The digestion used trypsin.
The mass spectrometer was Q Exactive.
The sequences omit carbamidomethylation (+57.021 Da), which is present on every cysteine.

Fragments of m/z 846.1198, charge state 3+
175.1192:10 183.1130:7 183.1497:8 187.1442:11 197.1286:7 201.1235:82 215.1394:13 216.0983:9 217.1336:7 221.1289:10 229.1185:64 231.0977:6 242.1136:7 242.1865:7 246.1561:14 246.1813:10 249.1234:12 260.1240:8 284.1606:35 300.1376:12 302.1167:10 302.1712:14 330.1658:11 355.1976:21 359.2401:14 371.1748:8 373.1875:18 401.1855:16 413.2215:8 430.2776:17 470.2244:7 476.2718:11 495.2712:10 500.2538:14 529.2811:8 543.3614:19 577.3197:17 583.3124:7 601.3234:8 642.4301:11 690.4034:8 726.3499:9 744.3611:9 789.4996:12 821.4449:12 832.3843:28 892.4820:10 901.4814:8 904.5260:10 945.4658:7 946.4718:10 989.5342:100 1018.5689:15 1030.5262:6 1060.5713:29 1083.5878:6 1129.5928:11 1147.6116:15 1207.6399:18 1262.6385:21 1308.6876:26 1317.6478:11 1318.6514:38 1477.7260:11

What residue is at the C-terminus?
Lysine, written K.

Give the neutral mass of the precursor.
2535.338 Da, the result of (m/z minus 1.00728) times 3.

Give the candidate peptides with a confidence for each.
VETGTLKPGM(+15.99)VVTFAPAMLTTEVK
Reliability: very strong, 98%
Runners-up: nothing close

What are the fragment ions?
989.53,y9
201.12,a2
229.12,b2
1060.57,y10
1308.69,y12
1207.64,y11
577.32,y5
401.19,int PGM(+15.99)V
302.17,a3
500.25,int PGM(+15.99)VV
215.14,int TL
249.12,int TF
300.14,int PAM
821.44,y7
330.17,b3
476.27,y4
187.14,int TL-28
1129.59,b11
246.18,y2
892.48,y8
221.13,int TF-28
302.12,int PGM(+15.99)
495.27,y9^2
690.40,y6
260.12,int TGT
413.22,int PAML
371.17,int APAM
601.32,b6
242.19,int LK
583.31,b6-18
242.11,int TGT-18
470.22,b5-18
197.13,int TL-18
1030.53,b10
231.10,int ET

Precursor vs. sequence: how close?
The calculated m/z is 846.1182, so the error is +1.9 ppm.

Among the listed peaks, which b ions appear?
b2, b3, b6, b10 and b11.

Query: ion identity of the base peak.
The annotation at m/z 989.5342 is y9, which stands for the last 9 residues (PAMLTTEVK), charge 1+.